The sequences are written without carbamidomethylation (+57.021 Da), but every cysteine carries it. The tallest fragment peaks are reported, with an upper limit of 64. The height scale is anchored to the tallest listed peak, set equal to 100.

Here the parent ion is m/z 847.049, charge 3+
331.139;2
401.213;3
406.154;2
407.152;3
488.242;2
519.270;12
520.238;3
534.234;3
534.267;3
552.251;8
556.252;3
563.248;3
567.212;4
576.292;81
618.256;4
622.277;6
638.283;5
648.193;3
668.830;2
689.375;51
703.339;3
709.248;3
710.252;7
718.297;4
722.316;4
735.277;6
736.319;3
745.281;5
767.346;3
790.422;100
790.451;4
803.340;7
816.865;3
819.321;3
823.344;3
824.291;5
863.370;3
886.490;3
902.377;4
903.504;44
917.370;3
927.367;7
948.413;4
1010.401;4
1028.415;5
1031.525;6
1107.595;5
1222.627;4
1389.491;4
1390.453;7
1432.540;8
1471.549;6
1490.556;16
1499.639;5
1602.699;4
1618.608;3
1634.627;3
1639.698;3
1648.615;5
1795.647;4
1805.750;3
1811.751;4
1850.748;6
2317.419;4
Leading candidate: SIFGM[+15.9949]SQCTSDSDGFLTIGCLAR
Reliability: 99%
Theoretical neutral mass: 2538.1189 Da | Explained intensity: 66% | Bond coverage: 10 of 22 | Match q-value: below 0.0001 | Residues the ladder does not order: S1-M5, S6-C8, S10-S12, G14-F15, C20-R23
Fragment annotation:
  519.270 y4
  576.292 y5
  689.375 y6
  790.422 y7
  903.504 y8
  1107.595 y10
  1222.627 y11
  552.251 b5
  927.367 b8
  1028.415 b9
  1432.540 b13
  1850.748 b17
  534.234 b5-H2O
  703.339 b7-CH4SO
  863.370 b8-CH4SO
  1010.401 b9-H2O
  1471.549 b14-H2O
  1618.608 b15-H2O
  407.152 internal SDGF

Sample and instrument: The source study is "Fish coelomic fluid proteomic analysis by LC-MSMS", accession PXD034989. Proteolytic enzyme: trypsin. What were the spectra measured on? timsTOF Pro.